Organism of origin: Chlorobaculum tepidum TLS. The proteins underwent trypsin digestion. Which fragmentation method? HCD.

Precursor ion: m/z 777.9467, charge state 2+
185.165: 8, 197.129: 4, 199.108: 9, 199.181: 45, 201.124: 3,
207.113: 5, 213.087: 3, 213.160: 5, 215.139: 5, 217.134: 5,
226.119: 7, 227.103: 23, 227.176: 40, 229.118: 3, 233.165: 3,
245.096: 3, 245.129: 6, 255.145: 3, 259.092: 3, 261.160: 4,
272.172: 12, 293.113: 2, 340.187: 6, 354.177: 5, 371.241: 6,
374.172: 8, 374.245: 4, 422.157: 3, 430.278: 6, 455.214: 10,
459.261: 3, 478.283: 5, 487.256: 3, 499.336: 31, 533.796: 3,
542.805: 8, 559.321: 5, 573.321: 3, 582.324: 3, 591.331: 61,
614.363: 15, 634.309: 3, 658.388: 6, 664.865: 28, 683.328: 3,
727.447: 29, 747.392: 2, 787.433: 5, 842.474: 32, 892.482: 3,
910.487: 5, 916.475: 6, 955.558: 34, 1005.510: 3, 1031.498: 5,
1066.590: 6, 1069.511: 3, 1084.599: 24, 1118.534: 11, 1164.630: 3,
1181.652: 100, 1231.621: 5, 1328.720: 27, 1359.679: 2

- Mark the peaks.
    272.172 y2
  371.241 y3
  499.336 y4
  614.363 y5
  727.447 y6
  842.474 y7
  955.558 y8
  478.283 y8 2+
  1084.599 y9
  542.805 y9 2+
  1181.652 y10
  591.331 y10 2+
  1328.720 y11
  664.865 y11 2+
  227.176 b2
  374.245 b3
  255.145 y2-NH3
  1066.590 y9-H2O
  533.796 y9-H2O 2+
  1164.630 y10-NH3
  582.324 b5-H2O
  199.181 a2
  197.129 int VP
  199.108 int PE-CO
  201.124 int ID-CO
  217.134 int FP-CO
  227.103 int PE
  229.118 int ID
  233.165 int IF-CO
  245.129 int FP
  261.160 int IF
  340.187 int PEI
  374.172 int FPE
  455.214 int PEID
  487.256 int IFPE
  683.328 int PEIDID

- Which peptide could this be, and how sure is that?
    IIFPEIDIDKVPR (prob. 99%)

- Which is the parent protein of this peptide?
  Large ribosomal subunit protein uL5 (rplE, Q8KAI4), residues 137 to 149.

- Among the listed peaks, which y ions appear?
  y2, y3, y4, y5, y6, y7, y8, y9, y10 and y11.

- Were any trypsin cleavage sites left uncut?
  Missed cleavage count: 1; located after K10.